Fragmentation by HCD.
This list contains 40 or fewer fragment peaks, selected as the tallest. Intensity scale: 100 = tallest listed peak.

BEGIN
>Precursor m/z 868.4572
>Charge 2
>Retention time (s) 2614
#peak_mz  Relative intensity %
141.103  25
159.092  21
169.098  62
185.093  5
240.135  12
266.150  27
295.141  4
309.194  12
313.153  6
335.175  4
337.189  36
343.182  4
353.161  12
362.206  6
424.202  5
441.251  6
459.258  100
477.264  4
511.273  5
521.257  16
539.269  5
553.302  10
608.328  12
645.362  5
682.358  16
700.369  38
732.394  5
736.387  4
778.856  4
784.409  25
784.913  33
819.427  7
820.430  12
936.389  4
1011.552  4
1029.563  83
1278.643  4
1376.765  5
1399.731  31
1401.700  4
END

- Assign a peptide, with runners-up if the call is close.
  PAPAPSWPLSSSVPSQK (99%)

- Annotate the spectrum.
  459.258 is y(4)+, 1029.563 is y(10)+, 169.098 is b(2)+, 700.369 is y(13)++, 337.189 is b(4)+, 784.913 is y(15)++ isotope, 1399.731 is y(13)+, 266.150 is b(3)+, 141.103 is a(2)+, 784.409 is y(15)++, 159.092 is W immonium, 608.328 is y(11)++, 309.194 is a(4)+, 240.135 is internal APA, 819.427 is y(8)+, 441.251 is y(4)-H2O+, 313.153 is internal PSQ, 362.206 is y(3)+, 185.093 is internal PS, 732.394 is y(7)+, 645.362 is y(6)+, 1011.552 is y(10)-H2O+, 295.141 is internal PSQ-H2O

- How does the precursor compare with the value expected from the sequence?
  Calculation gives m/z 868.4543, hence an error of +3.3 ppm.